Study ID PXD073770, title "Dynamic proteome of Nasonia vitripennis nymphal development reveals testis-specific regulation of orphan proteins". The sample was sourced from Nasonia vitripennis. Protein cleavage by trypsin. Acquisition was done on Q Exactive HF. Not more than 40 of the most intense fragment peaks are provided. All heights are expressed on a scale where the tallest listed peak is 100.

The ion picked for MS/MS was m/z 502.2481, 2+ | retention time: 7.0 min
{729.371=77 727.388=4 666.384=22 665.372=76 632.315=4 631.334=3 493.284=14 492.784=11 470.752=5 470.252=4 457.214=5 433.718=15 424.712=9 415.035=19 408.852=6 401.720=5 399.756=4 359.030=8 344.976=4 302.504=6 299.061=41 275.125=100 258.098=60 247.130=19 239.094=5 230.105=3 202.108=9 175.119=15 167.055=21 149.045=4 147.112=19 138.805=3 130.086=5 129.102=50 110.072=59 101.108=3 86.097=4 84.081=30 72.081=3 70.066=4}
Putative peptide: HHPNPM(ox)VR (very high)
Calculated mass: 1002.4818 Da; Precursor error: -0.1 ppm; Matched intensity: 50%; Bond coverage: 4 of 7; Measured neutral mass: 1002.482 Da; Order not shown by the fragments: N4-V7
Ion assignments: b2 (275.13), y6 (729.37), y6-64 (665.37), immonium H (110.07), a2 (247.13), y7^2+ (433.72), y1 (175.12), y7-64^2+ (401.72), immonium P (70.07), parent-64^2+ (470.25), y5 (632.32), immonium V (72.08)